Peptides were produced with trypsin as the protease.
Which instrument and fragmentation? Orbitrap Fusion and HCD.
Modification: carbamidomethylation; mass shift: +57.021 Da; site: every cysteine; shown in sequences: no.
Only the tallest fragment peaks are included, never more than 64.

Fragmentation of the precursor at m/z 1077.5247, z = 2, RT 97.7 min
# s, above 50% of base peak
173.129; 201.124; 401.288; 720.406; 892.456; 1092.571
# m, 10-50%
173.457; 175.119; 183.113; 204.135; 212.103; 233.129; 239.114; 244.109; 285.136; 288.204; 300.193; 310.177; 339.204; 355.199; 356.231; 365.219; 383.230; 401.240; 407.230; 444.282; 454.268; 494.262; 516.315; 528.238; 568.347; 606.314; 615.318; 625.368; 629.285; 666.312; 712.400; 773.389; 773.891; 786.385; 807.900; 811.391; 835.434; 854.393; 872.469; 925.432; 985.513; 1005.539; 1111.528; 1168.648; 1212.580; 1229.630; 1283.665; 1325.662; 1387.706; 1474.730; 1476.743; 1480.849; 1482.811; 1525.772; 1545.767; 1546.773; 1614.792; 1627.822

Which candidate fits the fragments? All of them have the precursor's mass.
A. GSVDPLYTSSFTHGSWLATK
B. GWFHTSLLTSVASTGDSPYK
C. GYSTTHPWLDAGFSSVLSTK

The answer is B, GWFHTSLLTSVASTGDSPYK. b and y ions matched: 0 for A, 18 for B and 0 for C.

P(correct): 0.99
Peak identities:
- 244.109: b2
- 310.177: y2
- 401.240: internal-LTSV
- 407.230: y3
- 494.262: y4
- 528.238: b4
- 606.314: b11-H2O++
- 615.318: b11++
- 629.285: b5
- 666.312: y6
- 773.389: b15++
- 773.891: b15++ isotope
- 811.391: b7-H2O
- 854.393: y8
- 925.432: y9
- 1111.528: y11
- 1212.580: y12
- 1229.630: b11
- 1325.662: y13
- 1387.706: b13
- 1525.772: y15
- 1545.767: b15
- 1546.773: b15 isotope